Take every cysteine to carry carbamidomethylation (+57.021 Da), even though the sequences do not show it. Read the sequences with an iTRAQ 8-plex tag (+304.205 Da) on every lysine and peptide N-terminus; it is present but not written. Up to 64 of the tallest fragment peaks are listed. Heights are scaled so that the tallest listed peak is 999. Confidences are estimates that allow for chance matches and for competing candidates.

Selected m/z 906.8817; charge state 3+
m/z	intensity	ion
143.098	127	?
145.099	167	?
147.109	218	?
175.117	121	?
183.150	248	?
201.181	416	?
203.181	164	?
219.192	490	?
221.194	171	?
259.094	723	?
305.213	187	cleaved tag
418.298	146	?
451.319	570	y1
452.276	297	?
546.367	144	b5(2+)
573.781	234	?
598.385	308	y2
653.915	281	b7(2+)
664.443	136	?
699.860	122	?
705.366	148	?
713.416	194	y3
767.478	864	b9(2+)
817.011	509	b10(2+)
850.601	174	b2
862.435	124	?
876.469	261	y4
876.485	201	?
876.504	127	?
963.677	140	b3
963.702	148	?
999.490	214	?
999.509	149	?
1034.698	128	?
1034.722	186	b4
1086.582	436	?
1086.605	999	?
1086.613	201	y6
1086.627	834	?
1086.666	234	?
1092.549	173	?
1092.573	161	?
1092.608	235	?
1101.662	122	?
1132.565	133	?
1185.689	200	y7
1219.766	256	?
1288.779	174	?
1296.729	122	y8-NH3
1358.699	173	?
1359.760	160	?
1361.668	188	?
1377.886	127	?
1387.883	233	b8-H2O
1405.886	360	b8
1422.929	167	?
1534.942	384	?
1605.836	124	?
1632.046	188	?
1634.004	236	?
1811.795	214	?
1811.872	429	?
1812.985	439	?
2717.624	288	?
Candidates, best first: {"KLIAGQSVQVPIYDFK": "high, 99%"}
Calculated mass: 2717.6248 Da; Precursor error: -0.6 ppm; Share of listed intensity explained: 29%; Measured neutral mass: 2717.623 Da

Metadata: The sample derives from Arachis hypogaea. Proteins were subjected to digestion with trypsin. Acquisition instrument: TripleTOF 5600.